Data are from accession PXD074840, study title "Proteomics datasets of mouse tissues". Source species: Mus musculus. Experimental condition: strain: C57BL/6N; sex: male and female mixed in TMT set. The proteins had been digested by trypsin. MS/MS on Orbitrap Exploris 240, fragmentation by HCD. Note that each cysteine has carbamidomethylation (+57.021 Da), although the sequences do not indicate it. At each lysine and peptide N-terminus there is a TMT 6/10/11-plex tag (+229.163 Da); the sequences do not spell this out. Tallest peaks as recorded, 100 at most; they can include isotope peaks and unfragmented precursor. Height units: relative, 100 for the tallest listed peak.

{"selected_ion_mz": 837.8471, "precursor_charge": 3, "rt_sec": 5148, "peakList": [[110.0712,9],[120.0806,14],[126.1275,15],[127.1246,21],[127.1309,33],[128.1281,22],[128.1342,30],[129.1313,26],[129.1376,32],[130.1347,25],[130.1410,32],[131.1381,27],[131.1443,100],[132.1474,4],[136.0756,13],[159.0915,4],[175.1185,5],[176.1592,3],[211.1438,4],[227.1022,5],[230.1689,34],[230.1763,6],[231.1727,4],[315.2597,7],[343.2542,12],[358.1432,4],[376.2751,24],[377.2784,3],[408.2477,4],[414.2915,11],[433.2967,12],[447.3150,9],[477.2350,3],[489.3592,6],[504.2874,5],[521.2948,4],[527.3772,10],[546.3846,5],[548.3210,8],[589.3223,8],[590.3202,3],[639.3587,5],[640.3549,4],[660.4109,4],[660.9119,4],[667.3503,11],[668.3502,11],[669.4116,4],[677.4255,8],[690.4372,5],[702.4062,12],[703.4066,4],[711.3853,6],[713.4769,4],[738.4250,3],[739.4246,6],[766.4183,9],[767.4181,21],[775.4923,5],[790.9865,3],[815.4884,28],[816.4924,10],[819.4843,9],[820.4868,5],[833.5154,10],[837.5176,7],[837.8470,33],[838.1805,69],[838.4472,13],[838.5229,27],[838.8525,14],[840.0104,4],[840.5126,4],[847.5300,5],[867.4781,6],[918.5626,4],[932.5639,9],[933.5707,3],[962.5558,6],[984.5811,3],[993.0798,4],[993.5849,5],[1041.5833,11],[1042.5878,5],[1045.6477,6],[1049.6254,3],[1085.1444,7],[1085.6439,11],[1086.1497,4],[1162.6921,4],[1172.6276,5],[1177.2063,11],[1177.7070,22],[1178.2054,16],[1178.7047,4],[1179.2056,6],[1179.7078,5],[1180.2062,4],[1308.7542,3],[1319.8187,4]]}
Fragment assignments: 376.2751 y1 | 447.3150 y2 | 546.3846 y3 | 677.4255 y4 | 833.5154 y6 | 962.5558 y7 | 1319.8187 y8 | 660.4109 y8^2 | 993.0798 y13^2 | 1049.6254 y14^2 | 1085.1444 y15^2 | 343.2542 b1 | 414.2915 b2 | 527.3772 b3 | 690.4372 b4 | 819.4843 b5 | 932.5639 b6 | 1045.6477 b7 | 775.4923 b9^2 | 840.0104 b10^2 | 984.5811 y13-17^2 | 315.2597 a1 | 837.8470 parent^3 | 477.2350 internal-AIYE | 120.0806 immonium F | 136.0756 immonium Y | 230.1689 whole tag | 126.1275 tag reporter | 127.1246 tag reporter | 127.1309 tag reporter | 128.1281 tag reporter | 128.1342 tag reporter | 129.1313 tag reporter | 129.1376 tag reporter | 130.1347 tag reporter | 130.1410 tag reporter | 131.1381 tag reporter | 131.1443 tag reporter | 132.1474 tag reporter isotope | 231.1727 whole tag isotope | 377.2784 y1 isotope | 660.9119 y8^2 isotope | 820.4868 b5 isotope | 838.1805 parent^3 isotope | 840.5126 b10^2 isotope | 933.5707 b6 isotope | 993.5849 y13^2 isotope | 1085.6439 y15^2 isotope | 1086.1497 y15^2 2nd isotope
Top candidate: IAIYELLFKEGVMVAK (very strong)
Modifications: only the fixed ones
Formula: C111[13C]12H202N21[15N]3O28S
Calculated monoisotopic mass: 2510.5155 Da
Precursor mass error: +1.6 ppm
Intensity explained: 65%
Bonds covered: 14 of 15
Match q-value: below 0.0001
Precursor neutral mass: 2510.519 Da
Residues whose order the peaks leave open: G11-V12